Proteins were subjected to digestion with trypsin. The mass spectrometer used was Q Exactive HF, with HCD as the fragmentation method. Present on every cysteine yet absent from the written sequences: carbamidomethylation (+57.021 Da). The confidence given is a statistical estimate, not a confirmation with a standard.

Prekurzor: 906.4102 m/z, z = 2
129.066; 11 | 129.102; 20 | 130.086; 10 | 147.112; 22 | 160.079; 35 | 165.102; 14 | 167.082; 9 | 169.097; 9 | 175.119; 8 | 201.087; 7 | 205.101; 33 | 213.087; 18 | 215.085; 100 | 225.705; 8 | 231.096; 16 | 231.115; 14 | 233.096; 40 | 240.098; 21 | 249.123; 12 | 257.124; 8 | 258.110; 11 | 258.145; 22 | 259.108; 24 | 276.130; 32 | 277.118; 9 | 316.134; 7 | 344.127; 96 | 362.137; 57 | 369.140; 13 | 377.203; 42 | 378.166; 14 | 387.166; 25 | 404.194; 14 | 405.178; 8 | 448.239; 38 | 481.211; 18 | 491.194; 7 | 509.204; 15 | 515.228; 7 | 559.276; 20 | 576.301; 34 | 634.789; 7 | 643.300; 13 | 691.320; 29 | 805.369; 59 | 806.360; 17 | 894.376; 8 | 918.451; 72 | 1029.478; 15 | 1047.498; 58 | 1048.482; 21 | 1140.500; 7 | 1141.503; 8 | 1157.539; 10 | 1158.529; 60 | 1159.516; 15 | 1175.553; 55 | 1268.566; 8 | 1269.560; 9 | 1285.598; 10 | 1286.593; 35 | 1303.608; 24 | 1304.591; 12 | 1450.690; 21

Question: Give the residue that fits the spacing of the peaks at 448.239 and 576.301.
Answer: The spacing of 128.062 matches glutamine (Q), whose residue mass is 128.059.

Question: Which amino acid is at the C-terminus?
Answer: Residue: lysine (K).

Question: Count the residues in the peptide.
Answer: Its length is 15 residues.

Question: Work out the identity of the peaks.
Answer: y1 +K = 147.112, y3 +TE = 377.203, y4 +A = 448.239, y5 +Q = 576.301, y6 +D = 691.320, y7 +N = 805.369, y8 +L = 918.451, y9 +E = 1047.498, y10 +Q = 1175.553, y11 +Q = 1303.608, y12 +F = 1450.690, b2 +MT = 233.096, b3 +E = 362.137, b4 +F = 509.204, b7 +QQE = 894.376, y1-H2O = 129.102, y1-NH3 = 130.086, y2-H2O = 258.145, y5-NH3 = 559.276, y9-H2O = 1029.478, y10-H2O = 1157.539, y10-NH3 = 1158.529, y11-H2O = 1285.598, y11-NH3 = 1286.593, y11-H2O^2 = 643.300, b2-H2O = 215.085, b3-H2O = 344.127, b4-H2O = 491.194, a2 = 205.101, a4 = 481.211, internal TE-H2O = 213.087, internal TE = 231.096, internal QE-H2O = 240.098, internal EF-CO = 249.123, internal QQ = 257.124, internal QE = 258.110, internal EF-H2O = 259.108, internal EF = 277.118, internal TEF = 378.166, internal EFQ-H2O = 387.166, internal FQQ = 404.194, internal EFQ = 405.178

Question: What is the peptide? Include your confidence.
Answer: MTEFQQELNDQATEK (99%)

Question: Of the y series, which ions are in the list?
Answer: y1, y3, y4, y5, y6, y7, y8, y9, y10, y11 and y12.

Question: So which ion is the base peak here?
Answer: The ion at m/z 215.085 is b2-H2O, corresponding to the first 2 residues (MT), charge 1+ after loss of water.

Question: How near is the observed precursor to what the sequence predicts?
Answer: m/z (calc) = 906.4094; error = +0.8 ppm.

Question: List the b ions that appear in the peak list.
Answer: b2, b3, b4 and b7.